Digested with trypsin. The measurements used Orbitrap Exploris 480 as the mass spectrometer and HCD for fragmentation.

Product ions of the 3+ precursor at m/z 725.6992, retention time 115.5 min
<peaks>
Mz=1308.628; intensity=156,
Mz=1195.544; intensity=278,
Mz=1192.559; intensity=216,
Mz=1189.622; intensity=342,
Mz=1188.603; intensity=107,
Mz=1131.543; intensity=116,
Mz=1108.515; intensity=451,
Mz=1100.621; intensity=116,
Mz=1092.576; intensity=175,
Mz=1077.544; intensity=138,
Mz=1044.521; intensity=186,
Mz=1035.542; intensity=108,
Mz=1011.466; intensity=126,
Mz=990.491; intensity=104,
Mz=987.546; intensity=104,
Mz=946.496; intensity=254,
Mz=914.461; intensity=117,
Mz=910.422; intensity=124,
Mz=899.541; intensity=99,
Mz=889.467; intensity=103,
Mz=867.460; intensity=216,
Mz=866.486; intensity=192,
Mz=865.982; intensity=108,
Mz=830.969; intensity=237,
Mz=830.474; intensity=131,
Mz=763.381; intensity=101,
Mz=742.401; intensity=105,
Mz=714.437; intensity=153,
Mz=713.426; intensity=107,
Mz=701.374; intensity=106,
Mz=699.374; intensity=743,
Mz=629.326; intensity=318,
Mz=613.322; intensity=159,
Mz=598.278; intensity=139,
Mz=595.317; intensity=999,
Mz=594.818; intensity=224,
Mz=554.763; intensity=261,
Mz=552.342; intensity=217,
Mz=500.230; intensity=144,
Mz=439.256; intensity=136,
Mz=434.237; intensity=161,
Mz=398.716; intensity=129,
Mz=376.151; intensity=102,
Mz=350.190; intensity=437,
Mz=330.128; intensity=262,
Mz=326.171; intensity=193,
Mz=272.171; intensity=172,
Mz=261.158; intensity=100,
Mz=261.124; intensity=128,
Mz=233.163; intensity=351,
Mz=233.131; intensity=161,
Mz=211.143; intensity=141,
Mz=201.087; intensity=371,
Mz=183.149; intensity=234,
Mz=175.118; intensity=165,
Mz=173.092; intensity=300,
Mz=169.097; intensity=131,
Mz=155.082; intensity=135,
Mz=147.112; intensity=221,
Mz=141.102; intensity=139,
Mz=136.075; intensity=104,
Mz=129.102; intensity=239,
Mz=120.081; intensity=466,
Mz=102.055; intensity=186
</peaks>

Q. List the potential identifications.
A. PIDILM(+15.99)PALSPTM(+15.99)EEGTLSK
How sure: firm, 99%

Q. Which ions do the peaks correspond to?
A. 102.055 -> immonium E, 129.102 -> y1-H2O, 147.112 -> y1, 183.149 -> a2, 211.143 -> b2, 326.171 -> b3, 439.256 -> b4, 552.342 -> b5, 554.763 -> y10^2+, 598.278 -> y11^2+, 699.374 -> b6, 763.381 -> y7, 867.460 -> b8, 910.422 -> y8, 1011.466 -> y9, 1044.521 -> y10-CH4SO, 1108.515 -> y10, 1195.544 -> y11, 1308.628 -> y12

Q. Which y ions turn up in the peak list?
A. y1, y7, y8, y9, y10, y11 and y12.

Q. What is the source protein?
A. Pyruvate dehydrogenase E1 component subunit beta (pdhB, Q1MH33, Rhizobium johnstonii), residues 2 to 21; the same sequence is also encoded elsewhere (other genes: 13).